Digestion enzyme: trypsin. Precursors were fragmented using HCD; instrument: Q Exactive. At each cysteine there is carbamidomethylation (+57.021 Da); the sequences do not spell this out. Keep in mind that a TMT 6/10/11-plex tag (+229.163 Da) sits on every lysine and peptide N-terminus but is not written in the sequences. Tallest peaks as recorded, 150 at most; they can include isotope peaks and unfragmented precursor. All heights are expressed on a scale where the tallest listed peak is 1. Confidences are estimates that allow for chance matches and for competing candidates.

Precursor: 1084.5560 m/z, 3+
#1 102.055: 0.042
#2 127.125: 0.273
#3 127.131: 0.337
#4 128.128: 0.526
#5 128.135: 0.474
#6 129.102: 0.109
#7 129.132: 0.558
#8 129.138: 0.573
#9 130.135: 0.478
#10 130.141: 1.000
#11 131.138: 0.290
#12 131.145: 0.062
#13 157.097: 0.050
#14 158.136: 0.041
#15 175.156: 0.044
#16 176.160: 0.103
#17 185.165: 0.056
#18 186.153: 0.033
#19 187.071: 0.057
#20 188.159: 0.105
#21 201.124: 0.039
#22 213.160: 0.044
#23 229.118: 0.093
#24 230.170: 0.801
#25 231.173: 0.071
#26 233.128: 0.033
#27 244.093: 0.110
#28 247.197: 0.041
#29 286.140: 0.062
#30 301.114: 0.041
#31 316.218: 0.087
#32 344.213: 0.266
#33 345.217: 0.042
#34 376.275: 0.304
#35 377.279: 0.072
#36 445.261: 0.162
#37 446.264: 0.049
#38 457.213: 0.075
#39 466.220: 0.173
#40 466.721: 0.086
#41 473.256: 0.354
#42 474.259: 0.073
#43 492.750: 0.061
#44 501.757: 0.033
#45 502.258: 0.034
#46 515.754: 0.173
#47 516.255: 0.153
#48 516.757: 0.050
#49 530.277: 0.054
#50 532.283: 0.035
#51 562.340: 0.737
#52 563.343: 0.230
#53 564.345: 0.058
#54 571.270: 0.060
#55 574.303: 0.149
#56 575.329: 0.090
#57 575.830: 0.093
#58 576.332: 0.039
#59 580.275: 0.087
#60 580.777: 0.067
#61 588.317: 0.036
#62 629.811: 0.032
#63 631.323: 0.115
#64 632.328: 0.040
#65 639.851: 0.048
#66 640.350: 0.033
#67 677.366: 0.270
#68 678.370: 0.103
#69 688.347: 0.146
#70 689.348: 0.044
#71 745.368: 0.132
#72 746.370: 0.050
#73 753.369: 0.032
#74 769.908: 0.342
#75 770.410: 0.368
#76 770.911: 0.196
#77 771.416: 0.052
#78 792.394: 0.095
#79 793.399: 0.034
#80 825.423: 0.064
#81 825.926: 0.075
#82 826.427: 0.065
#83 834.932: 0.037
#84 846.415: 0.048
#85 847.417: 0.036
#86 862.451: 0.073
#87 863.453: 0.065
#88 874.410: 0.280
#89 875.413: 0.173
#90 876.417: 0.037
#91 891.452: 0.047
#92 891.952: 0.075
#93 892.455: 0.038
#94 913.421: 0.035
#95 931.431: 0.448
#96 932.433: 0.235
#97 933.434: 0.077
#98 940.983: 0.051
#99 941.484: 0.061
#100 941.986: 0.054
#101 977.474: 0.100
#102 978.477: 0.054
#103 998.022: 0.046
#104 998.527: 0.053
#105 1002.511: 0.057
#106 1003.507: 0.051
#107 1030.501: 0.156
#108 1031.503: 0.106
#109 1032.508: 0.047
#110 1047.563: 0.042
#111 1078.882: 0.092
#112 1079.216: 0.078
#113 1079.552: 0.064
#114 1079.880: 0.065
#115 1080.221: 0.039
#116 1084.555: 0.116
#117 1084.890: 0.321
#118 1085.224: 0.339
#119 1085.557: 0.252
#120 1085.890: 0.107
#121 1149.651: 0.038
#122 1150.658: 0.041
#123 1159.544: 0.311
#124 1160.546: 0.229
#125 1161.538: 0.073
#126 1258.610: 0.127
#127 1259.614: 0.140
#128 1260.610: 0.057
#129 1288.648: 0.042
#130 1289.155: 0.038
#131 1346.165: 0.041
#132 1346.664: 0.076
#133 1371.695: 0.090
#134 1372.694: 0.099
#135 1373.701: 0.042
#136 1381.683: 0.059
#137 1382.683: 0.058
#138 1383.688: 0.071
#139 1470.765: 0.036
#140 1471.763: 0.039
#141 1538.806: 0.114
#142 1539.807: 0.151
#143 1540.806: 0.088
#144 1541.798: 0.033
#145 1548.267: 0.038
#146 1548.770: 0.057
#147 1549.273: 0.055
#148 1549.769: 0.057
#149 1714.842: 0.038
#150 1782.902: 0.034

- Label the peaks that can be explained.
  y1+ 376.28
y3+ 562.34
y4+ 677.37
y5+ 792.39
y6+ 1149.65
y6++ 575.33
y7++ 639.85
y9+ 1538.81
y9++ 769.91
y11++ 891.45
y12++ 940.98
b1+ 344.21
b2+ 473.26
b3+ 574.30
b4+ 631.32
b5+ 688.35
b6+ 745.37
b7+ 874.41
b8+ 931.43
b9+ 1030.50
b10+ 1159.54
b11+ 1258.61
b12+ 1371.70
b13+ 1470.77
y10-H2O++ 825.42
y22-NH3++ 1381.68
b8-H2O+ 913.42
a1+ 316.22
a2+ 445.26
a7+ 846.42
a9+ 1002.51
precursor-NH3+++ 1078.88
precursor+++ 1084.56
int GV-CO 129.10
int GV 157.10
int VL-CO 185.17
int GE 187.07
int VE-CO 201.12
int VL 213.16
int VE 229.12
int NE 244.09
int EGV 286.14
int GGGE 301.11
int KDD 588.32
int PYEKD 862.45
int PYEKDD 977.47
E immonium 102.06
intact tag 230.17
reporter 127.13
reporter 127.13
reporter 128.13
reporter 128.14
reporter 129.13
reporter 129.14
reporter 130.14
reporter 130.14
reporter 131.14
reporter 131.15
intact tag M+1 231.17
b1+ M+1 345.22
y1+ M+1 377.28
a2+ M+1 446.26
b2+ M+1 474.26
y3+ M+1 563.34
y3+ M+2 564.35
y6++ M+1 575.83
y6++ M+2 576.33
b4+ M+1 632.33
y7++ M+1 640.35
y4+ M+1 678.37
b5+ M+1 689.35
b6+ M+1 746.37
y9++ M+1 770.41
y9++ M+2 770.91
y9++ M+3 771.42
y5+ M+1 793.40
y10-H2O++ M+1 825.93
y10-H2O++ M+2 826.43
a7+ M+1 847.42
int PYEKD M+1 863.45
b7+ M+1 875.41
b7+ M+2 876.42
y11++ M+1 891.95
y11++ M+2 892.46
b8+ M+1 932.43
b8+ M+2 933.43
y12++ M+1 941.48
y12++ M+2 941.99
int PYEKDD M+1 978.48
a9+ M+1 1003.51
b9+ M+1 1031.50
b9+ M+2 1032.51
precursor-NH3+++ M+1 1079.22
precursor-NH3+++ M+2 1079.55
precursor-NH3+++ M+3 1079.88
precursor+++ M+1 1084.89
precursor+++ M+2 1085.22
precursor+++ M+3 1085.56
y6+ M+1 1150.66
b10+ M+1 1160.55
b11+ M+1 1259.61
b11+ M+2 1260.61
b12+ M+1 1372.69
b12+ M+2 1373.70
b13+ M+1 1471.76
y9+ M+1 1539.81
y9+ M+2 1540.81
y9+ M+3 1541.80

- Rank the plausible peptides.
  NETGGGEGVEVLVNEPYEKDDGEK
Match confidence: 0.99